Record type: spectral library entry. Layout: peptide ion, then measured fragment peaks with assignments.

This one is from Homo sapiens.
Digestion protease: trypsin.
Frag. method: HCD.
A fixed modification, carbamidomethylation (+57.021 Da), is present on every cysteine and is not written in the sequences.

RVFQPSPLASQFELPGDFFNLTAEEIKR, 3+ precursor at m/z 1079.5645
[120.081, 28] = immonium F
[175.119, 19] = y1
[216.098, 13] = int(SQ)
[270.109, 21] = int(PGD)
[277.118, 19] = int(FE)
[296.151, 7]
[324.145, 10]
[349.194, 5] = b6-H2O 2+
[363.166, 6] = int(SQF)
[389.182, 10]
[403.246, 10] = b3
[416.298, 6] = y3
[417.178, 10] = int(PGDF)
[463.267, 10] = b8 2+
[492.211, 7] = int(SQFE)
[497.271, 5] = int(PLASQ)
[498.786, 28] = b9 2+
[531.305, 41] = b4
[533.297, 7] = b10-H2O 2+
[542.303, 11] = b10 2+
[545.341, 8] = y4
[550.814, 5]
[564.247, 8] = int(PGDFF)
[597.324, 12] = b11-H2O 2+
[606.333, 14] = b11 2+
[671.357, 7] = b12-NH3 2+
[674.383, 8] = y5
[679.864, 34] = b12 2+
[684.370, 9] = y11 2+
[715.388, 33] = b6
[744.385, 17] = b13 2+
[745.422, 12] = y6
[773.381, 7]
[791.372, 5]
[800.928, 6] = b14 2+
[810.414, 9] = y14-NH3 2+
[810.911, 10] = y14-NH3 2+ iso1
[818.921, 87] = y14 2+
[846.469, 35] = y7
[875.464, 11] = y15 2+
[875.967, 16] = y15 2+ iso1
[925.526, 21] = b8
[957.469, 8]
[959.559, 13] = y8
[996.563, 36] = b9
[1065.581, 6] = b10-H2O
[1070.531, 7]
[1073.596, 21] = y9
[1074.229, 5]
[1081.518, 17]
[1083.600, 16] = b10
[1206.630, 6]
[1211.653, 31] = b11
[1220.660, 16] = y10
[1235.623, 6]
[1358.719, 6] = b12
[1367.730, 16] = y11
[1487.768, 40] = b13
[1539.783, 14] = y13
[1572.853, 8] = a14
[1600.852, 37] = b14
[1619.818, 8] = y14-NH3
[1636.836, 100] = y14
[1749.909, 8] = y15
Posterior probability: 0.99